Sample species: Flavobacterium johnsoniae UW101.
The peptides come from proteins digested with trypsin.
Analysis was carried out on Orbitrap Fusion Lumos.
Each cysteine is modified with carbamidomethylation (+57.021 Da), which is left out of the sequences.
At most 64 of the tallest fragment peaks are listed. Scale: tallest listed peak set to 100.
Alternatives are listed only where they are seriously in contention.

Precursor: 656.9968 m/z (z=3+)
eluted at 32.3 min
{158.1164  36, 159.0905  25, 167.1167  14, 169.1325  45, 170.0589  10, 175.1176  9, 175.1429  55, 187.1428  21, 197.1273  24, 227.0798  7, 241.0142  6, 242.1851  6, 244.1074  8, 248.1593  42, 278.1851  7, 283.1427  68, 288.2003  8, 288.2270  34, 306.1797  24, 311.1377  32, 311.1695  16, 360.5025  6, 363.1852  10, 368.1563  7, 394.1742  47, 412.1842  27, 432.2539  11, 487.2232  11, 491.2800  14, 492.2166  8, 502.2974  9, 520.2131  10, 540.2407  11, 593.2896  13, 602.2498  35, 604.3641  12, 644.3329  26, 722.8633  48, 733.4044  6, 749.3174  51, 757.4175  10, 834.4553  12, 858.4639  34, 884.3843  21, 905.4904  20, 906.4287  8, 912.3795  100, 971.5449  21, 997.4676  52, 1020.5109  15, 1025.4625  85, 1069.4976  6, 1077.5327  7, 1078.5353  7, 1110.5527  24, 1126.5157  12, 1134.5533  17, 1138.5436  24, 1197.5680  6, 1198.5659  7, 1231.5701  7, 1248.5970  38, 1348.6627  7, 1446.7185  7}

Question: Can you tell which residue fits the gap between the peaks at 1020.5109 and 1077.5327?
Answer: The peaks are 57.0218 apart, matching glycine (G) with residue mass 57.0215.

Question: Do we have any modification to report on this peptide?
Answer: Affirmative: deamidation on N10.

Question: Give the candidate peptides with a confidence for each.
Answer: FYTIPVNGGN[Deamidated]ATEIKDTK
ID confidence: confident
Runners-up: nothing close

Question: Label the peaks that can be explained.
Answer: y2 (248.1593), y3 (363.1852), y4 (491.2800), y5 (604.3641), y6 (733.4044), y7 (834.4553), y8 (905.4904), y9 (1020.5109), y10 (1077.5327), y11 (1134.5533), y12 (1248.5970), y14++ (722.8633), b2 (311.1377), b3 (412.1842), y12-NH3 (1231.5701), b3-H2O (394.1742), a2 (283.1427), int PVN (311.1695), int PVNGGN[Deamidated] (540.2407), y10 M+1 (1078.5353)